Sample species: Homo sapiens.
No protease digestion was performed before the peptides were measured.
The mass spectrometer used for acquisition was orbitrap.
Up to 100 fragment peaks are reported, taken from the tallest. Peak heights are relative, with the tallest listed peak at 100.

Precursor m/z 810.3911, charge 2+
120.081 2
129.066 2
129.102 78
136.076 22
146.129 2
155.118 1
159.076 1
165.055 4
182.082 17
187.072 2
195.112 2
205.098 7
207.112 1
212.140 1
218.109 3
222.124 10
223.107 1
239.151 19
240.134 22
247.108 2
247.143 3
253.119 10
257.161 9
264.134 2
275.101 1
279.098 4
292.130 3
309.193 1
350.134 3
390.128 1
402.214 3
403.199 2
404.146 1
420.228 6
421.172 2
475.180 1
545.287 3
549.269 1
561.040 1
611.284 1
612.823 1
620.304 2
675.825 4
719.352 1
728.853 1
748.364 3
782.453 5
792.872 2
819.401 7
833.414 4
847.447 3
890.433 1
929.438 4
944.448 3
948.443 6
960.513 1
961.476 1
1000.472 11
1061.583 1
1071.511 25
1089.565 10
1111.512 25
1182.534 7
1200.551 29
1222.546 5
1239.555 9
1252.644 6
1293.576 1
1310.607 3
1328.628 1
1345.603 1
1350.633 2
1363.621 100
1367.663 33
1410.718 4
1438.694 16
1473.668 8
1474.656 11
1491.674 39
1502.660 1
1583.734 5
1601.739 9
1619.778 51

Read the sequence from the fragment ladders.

The precursor is at m/z 810.3911, its charge is 2+, and its neutral mass is 1618.768 Da.

Take water plus a proton (19.018) as the start and read the y series from the C-terminus:
y1 182.082: +163.064 = Y
y2 253.119: +71.037 = A
y(n) 929.438: +676.319 = a gap, not read here
y(n) 1000.472: +71.034 = A
y(n) 1071.511: +71.039 = A
y(n) 1200.551: +129.040 = E
y(n) 1363.621: +163.070 = Y
y(n) 1491.674: +128.053 = Q
Delta (MH+ - last y): 128.10 = K

b ions: N-terminus first, starting mass one proton (1.007):
b2 257.161: +256.154 = tentatively K + Q, order unknown
b3 420.228: +163.067 = Y
b4 549.269: +129.041 = E
b5 620.304: +71.035 = A
b7 847.447: +227.143 = tentatively A + R, or L/I + N, or Q + V, order unknown
b8 960.513: +113.066 = L/I
b9 1089.565: +129.052 = E
b10 1252.644: +163.079 = Y
b11 1367.663: +115.019 = D
b12 1438.694: +71.031 = A
End of the b ladder to MH+ - H2O: 163.07 = Y

Joining the ladders at b 847.447 and y 929.438: 156.10 = R

The spectrum matches KQYEAARLEYDAY, whose calculated mass is 1618.763 Da. Note that the steps do not separate L from I.

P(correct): 99%
Peak labels: 182.082 = y1, 253.119 = y2, 929.438 = y7, 1000.472 = y8, 1071.511 = y9, 1200.551 = y10, 1363.621 = y11, 1491.674 = y12, 257.161 = b2, 420.228 = b3, 549.269 = b4, 620.304 = b5, 847.447 = b7, 960.513 = b8, 1089.565 = b9, 545.287 = b9 2+, 1252.644 = b10, 1367.663 = b11, 1438.694 = b12, 350.134 = y3-H2O, 1182.534 = y10-H2O, 1345.603 = y11-H2O, 1473.668 = y12-H2O, 1474.656 = y12-NH3, 239.151 = b2-H2O, 240.134 = b2-NH3, 402.214 = b3-H2O, 403.199 = b3-NH3, 1350.633 = b11-NH3, 675.825 = b11-NH3 2+, 1619.778 = p, 159.076 = int(DA-CO), 187.072 = int(DA), 264.134 = int(QY-CO), 279.098 = int(YD), 292.130 = int(QY), 421.172 = int(QYE), 136.076 = imm Y